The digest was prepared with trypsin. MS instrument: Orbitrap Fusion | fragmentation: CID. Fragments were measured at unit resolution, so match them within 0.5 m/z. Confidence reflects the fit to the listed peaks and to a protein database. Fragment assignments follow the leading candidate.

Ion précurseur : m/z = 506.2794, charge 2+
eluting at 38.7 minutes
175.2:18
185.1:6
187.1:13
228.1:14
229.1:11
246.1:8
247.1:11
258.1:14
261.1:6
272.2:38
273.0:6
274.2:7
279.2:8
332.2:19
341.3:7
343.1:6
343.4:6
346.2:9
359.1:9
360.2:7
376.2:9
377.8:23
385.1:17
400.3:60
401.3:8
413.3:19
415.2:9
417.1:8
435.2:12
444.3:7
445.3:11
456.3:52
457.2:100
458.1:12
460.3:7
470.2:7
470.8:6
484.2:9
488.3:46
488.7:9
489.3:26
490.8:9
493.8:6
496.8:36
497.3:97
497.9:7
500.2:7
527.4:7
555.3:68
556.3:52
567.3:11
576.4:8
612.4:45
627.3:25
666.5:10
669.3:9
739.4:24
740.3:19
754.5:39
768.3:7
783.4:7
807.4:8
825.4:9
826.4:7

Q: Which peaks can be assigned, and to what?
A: 175.2 [y1 +R], 246.1 [y2 +A], 400.3 [y4 +GP], 457.2 [y5 +G], 556.3 [y6 +V], 627.3 [y7 +A], 470.8 [y10^2+ +AEL], 272.2 [b3 +AAE], 385.1 [b4 +L], 456.3 [b5 +A], 555.3 [b6 +V], 612.4 [b7 +G], 669.3 [b8 +G], 228.1 [y2-H2O], 527.4 [a6], 497.3 [precursor-H2O^2+], 401.3 [y4 M+1], 458.1 [y5 M+1]

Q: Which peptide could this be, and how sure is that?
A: AAELAVGGPAR (very high)

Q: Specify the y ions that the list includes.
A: y1, y2, y4, y5, y6, y7 and y10.

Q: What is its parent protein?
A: Tetratricopeptide repeat protein 38 (AB1Y20_015522, A0AB34JY49), residues 99 to 109.

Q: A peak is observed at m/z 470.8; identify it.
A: m/z 470.8 = y10^2+; the last 10 residues (AELAVGGPAR), charge 2+.